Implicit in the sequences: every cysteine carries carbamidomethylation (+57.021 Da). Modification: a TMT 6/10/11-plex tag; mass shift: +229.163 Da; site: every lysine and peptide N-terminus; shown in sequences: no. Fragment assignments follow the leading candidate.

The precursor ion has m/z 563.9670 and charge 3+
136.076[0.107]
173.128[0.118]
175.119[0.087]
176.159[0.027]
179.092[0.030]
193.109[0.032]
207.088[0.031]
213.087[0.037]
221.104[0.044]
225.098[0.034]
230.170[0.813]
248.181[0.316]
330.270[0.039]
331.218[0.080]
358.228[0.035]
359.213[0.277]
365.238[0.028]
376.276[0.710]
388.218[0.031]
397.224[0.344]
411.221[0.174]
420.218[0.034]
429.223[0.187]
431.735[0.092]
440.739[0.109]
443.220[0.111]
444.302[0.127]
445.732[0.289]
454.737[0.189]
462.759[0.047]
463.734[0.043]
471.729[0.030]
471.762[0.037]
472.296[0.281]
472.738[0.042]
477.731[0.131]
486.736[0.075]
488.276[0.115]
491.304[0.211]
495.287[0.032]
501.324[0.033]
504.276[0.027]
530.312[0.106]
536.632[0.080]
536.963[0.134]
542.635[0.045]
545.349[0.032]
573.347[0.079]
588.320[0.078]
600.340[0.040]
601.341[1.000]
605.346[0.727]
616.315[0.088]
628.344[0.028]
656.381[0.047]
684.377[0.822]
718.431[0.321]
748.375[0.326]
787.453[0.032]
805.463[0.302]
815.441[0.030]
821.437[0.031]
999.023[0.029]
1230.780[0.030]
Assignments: 376.276 is y1; 491.304 is y2; 605.346 is y3; 718.431 is y4; 805.463 is y5; 471.762 is y6++; 359.213 is b1; 472.296 is b2; 601.341 is b3; 748.375 is b4; 443.220 is b5++; 486.736 is b6++; 588.320 is y3-NH3; 787.453 is y5-H2O; 462.759 is y6-H2O++; 684.377 is b4-CH4SO; 821.437 is b5-CH4SO; 477.731 is b6-H2O++; 331.218 is a1; 444.302 is a2; 573.347 is a3; 542.635 is precursor-CH4SO+++; 207.088 is int. HS-H2O; 225.098 is int. HS; 230.170 is cleaved tag
Best hit: EIEM[Oxidation]HSINDK
Match probability: 99%
Competing matches: -
Modifications: oxidation on M4 | Molecular formula: C66[13C]8H122N16[15N]2O24S | Calculated monoisotopic mass: 1688.8809 Da | Matched intensity: 67% | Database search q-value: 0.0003 | Source protein: 3-ketodihydrosphingosine reductase (KDSR, Q06136) | Species: Homo sapiens | Observed mass: 1688.879 Da | Residues whose order the peaks leave open: none

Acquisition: The analysed material came from Homo sapiens. Experimental condition: material: lung tissue; clinical group: never-smoker lung adenocarcinoma without EGFR or ALK alteration; extract: tryptic peptides, high-pH reversed-phase fraction, global proteome; fraction: 19. Proteins were subjected to digestion with trypsin. Note that the data were acquired on Q Exactive with HCD fragmentation.